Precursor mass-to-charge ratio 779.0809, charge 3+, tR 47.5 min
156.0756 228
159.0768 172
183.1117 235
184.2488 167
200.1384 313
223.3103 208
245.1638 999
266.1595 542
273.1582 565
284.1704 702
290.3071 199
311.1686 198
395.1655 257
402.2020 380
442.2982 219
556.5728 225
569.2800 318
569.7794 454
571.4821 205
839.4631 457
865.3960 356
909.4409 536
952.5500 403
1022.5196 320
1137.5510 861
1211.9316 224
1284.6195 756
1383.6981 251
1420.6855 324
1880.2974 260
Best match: [+26.0157]-VFEIEHQIDFVINTAGVLHK - 25%
Identified fragments:
ion	m/z
a2	245.1638
y2-18	266.1595
b2	273.1582
y2	284.1704
int. EHQ	395.1655
b3	402.2020
b9^2+	569.2800
y8	839.4631
b7	909.4409
y9	952.5500
b8	1022.5196
b9	1137.5510
b10	1284.6195
b11	1383.6981

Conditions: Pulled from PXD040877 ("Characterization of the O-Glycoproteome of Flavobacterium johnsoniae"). Organism: Flavobacterium johnsoniae UW101. Experimental condition: strain: UW101; material: soluble fraction; extract: SDS-PAGE gel bands, trypsin digest. Peptides were produced with trypsin as the protease. Source instrument: Orbitrap Fusion Lumos.